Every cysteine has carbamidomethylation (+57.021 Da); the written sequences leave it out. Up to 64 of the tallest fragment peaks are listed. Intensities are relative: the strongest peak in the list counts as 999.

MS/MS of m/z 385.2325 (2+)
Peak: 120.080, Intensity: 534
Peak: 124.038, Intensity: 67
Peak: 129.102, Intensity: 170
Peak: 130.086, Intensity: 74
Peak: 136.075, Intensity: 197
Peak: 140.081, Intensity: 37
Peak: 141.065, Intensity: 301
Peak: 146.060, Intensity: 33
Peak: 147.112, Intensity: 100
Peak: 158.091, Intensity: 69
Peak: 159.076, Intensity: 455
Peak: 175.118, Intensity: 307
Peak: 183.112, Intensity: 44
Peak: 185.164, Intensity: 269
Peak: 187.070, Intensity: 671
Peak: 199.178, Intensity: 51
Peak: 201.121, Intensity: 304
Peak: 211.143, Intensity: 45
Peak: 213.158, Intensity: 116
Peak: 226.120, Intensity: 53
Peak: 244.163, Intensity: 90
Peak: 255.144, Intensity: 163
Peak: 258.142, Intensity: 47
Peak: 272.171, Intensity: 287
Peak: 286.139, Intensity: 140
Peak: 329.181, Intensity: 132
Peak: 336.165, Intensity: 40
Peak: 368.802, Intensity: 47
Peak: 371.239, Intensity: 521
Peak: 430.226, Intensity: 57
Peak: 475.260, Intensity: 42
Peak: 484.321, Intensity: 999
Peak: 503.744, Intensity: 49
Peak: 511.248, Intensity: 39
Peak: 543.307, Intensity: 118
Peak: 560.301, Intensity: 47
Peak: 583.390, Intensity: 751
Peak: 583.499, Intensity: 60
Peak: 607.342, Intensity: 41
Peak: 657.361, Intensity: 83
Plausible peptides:
  GEVIVPR (98%)
Elemental formula: C34H60N10O10; Theoretical neutral mass: 768.4494 Da; Mass error: +1.4 ppm; Explained intensity: 63%; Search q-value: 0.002; Species: Caenorhabditis elegans; Measured neutral mass: 768.450 Da; Residues whose order the peaks leave open: G1-E2
Labelled peaks: [(158.091, "y1-NH3"), (159.076, "a2"), (175.118, "y1"), (185.164, "internal VI-CO"), (187.070, "b2"), (213.158, "internal VI"), (255.144, "y2-NH3"), (258.142, "a3"), (272.171, "y2"), (286.139, "b3"), (371.239, "y3"), (484.321, "y4"), (583.390, "y5")]

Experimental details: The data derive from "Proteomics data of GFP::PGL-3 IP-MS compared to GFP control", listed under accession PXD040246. Sample species: Caenorhabditis elegans. Sample details: material: embryos; treatment: heat stress (26 °C); extract: GFP-Trap immunoprecipitation. Enzyme: trypsin. The instrument in this experiment was Orbitrap Exploris 480; ions were fragmented by HCD.